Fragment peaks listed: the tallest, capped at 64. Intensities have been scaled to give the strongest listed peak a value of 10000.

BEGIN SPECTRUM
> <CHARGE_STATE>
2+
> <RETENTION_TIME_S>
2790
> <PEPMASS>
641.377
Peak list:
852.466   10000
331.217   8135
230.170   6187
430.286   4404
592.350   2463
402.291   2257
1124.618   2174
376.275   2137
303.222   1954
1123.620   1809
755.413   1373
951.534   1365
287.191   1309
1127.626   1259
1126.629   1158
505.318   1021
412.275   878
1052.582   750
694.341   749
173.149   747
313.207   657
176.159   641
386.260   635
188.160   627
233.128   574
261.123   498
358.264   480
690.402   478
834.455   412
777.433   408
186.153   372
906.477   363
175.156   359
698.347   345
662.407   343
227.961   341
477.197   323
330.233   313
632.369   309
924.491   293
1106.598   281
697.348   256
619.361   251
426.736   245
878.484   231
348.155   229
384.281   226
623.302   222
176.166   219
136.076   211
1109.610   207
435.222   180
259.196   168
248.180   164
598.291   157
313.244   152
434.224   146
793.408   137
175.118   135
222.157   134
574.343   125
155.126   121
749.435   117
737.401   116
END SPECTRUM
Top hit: [+229.1629]-TVPYSEK[+229.1629]
Reliability: almost certain
Not ruled out: nothing close
Modifications: a TMT 6/10/11-plex tag on the N-terminus and a TMT 6/10/11-plex tag on K7
Elemental formula: C53[13C]8H98N10[15N]2O17
Theoretical neutral mass: 1280.7382 Da
Intensity explained: 73%
Cleavages seen: 6 of 6
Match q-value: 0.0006
From protein: RuvB-like helicase 2 (rept, Q9V3K3)
Protein positions: 355-361
Taxon: Drosophila melanogaster
Precursor neutral mass: 1280.739 Da
Order not shown by the fragments: none
What each peak is: immonium Y = 136.08; intact tag = 230.17; int PY-CO = 233.13; int PY = 261.12; a1 = 303.22; b1 = 331.22; int PYS = 348.16; y1-H2O = 358.26; y1 = 376.28; a2 = 402.29; b2-H2O = 412.28; y5++ = 426.74; b2 = 430.29; int PYSE = 477.20; y2 = 505.32; y3-H2O = 574.34; y3 = 592.35; prec-H2O++ = 632.37; a4 = 662.41; b4 = 690.40; y4-H2O = 737.40; a5 = 749.44; y4 = 755.41; b5 = 777.43; y5-H2O = 834.46; y5 = 852.47; a6 = 878.48; b6 = 906.48; y6 = 951.53

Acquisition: The analysed material came from Drosophila melanogaster. Recorded for this sample: material: embryos; time: 18-24 h after egg laying; extract: anti-HA immunoprecipitation; mixed conditions: BRWD3-HA IP and Oregon-R control IP, 3 replicates each. Protease: trypsin. Fragmentation: HCD; instrument: Orbitrap Fusion.